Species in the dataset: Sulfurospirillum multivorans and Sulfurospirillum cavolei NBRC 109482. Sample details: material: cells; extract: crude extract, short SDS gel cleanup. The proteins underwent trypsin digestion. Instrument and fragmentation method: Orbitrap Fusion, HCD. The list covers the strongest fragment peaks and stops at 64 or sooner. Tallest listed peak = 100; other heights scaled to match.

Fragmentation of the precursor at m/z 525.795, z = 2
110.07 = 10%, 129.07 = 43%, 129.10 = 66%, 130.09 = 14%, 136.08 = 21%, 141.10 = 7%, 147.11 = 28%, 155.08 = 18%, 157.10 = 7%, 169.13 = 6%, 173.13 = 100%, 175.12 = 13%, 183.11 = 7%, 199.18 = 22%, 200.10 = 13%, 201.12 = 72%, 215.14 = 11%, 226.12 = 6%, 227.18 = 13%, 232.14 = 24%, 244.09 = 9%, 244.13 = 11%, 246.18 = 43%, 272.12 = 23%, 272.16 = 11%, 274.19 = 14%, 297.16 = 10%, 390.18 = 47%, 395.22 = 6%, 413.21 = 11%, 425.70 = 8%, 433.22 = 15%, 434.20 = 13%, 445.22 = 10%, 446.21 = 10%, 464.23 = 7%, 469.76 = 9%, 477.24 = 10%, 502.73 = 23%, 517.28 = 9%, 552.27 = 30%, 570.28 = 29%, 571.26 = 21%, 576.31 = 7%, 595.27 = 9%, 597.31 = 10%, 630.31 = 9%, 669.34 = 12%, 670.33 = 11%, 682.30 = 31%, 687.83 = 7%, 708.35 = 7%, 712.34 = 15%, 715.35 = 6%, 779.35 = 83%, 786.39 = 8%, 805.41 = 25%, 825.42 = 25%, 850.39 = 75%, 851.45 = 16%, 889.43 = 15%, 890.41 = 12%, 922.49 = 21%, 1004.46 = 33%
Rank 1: KAYDVLDVK (confidence 0.90)
Elemental formula: C48H79N11O15 | Calculated mass: 1049.5757 Da | Matched intensity: 19% | Order not fixed by the main ion series: Y3-D7
Fragment matches: 129.10 y1-H2O, 130.09 y1-NH3, 136.08 immonium Y, 147.11 y1, 183.11 b2-NH3, 246.18 y2, 517.28 precursor-NH3 2+, 805.41 b7, 851.45 y7, 922.49 y8